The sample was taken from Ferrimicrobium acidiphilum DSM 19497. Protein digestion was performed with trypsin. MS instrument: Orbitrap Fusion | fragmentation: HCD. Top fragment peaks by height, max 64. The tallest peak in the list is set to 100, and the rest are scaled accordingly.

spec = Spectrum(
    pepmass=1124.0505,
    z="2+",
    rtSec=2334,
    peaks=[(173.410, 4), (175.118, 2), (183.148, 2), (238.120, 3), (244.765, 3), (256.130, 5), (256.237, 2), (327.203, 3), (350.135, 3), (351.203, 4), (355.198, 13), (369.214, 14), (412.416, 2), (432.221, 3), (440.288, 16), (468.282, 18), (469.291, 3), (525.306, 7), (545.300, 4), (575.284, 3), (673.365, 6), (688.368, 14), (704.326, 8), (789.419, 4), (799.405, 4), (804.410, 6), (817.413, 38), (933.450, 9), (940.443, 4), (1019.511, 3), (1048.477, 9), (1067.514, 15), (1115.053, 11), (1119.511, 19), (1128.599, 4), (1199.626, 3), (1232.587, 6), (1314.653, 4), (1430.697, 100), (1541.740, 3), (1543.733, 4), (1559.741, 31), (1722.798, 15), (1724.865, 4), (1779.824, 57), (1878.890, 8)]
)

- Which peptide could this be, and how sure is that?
  LPSAVGYQ[+0.9840]PTLADEMGALQER 99%

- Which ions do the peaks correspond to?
  - y1, 175.118
- a2, 183.148
- int PSA-H2O, 238.120
- int PSA, 256.130
- int GYQ[+0.9840], 350.135
- b4-H2O, 351.203
- int PSAV, 355.198
- b4, 369.214
- y3, 432.221
- a5, 440.288
- b5, 468.282
- b6, 525.306
- y4, 545.300
- int PSAVGY, 575.284
- y6, 673.365
- b7, 688.368
- a8, 789.419
- b8-H2O, 799.405
- y7, 804.410
- b8, 817.413
- y8, 933.450
- y9, 1048.477
- y20++, 1067.514
- precursor-H2O++, 1115.053
- y10, 1119.511
- b11, 1128.599
- b12, 1199.626
- y11, 1232.587
- b13, 1314.653
- y13, 1430.697
- y14-H2O, 1541.740
- y14, 1559.741
- y15, 1722.798
- y16, 1779.824
- y17, 1878.890